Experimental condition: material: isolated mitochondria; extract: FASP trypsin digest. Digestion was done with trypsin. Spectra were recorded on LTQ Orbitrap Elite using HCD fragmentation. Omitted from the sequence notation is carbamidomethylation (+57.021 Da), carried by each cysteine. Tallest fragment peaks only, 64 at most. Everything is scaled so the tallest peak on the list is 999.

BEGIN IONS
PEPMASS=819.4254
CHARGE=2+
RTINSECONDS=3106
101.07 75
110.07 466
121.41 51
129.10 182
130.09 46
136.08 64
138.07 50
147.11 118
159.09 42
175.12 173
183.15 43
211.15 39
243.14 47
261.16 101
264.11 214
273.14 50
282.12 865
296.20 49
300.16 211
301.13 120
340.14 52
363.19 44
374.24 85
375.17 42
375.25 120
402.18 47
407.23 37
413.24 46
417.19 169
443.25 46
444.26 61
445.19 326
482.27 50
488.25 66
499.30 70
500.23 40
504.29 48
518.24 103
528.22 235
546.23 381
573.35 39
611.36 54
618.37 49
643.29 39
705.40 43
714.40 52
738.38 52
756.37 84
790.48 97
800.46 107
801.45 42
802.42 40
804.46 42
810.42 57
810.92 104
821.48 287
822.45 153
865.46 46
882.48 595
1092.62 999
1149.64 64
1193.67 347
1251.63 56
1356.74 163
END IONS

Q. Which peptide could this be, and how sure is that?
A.
1) SGHYTPIPAGSAPLNR [0.99]

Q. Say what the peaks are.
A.
y11 1092.62
b3 282.12
y9 882.48
immonium H 110.07
b5 546.23
y12 1193.67
b4 445.19
b5-H2O 528.22
b3-H2O 264.11
y1 175.12
a4 417.19
y13 1356.74
int. HY 301.13
prec-NH3^2 810.92
a5 518.24
b7 756.37
y4 499.30
immonium Y 136.08
prec-H2O^2 810.42
y7 714.40
int. HY-CO 273.14
y4-NH3 482.27
int. HYT 402.18
y9-NH3 865.46
int. PI-CO 183.15
int. PI 211.15
b6 643.29

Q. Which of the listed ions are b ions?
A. b3, b4, b5, b6 and b7.

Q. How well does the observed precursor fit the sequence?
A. The calculated value is m/z 819.4234, and the resulting error is +2.5 ppm.

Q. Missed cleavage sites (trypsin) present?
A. Missed sites: 0.

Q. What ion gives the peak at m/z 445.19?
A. For m/z 445.19, the assignment is b4: the first 4 residues (SGHY), charge 1+.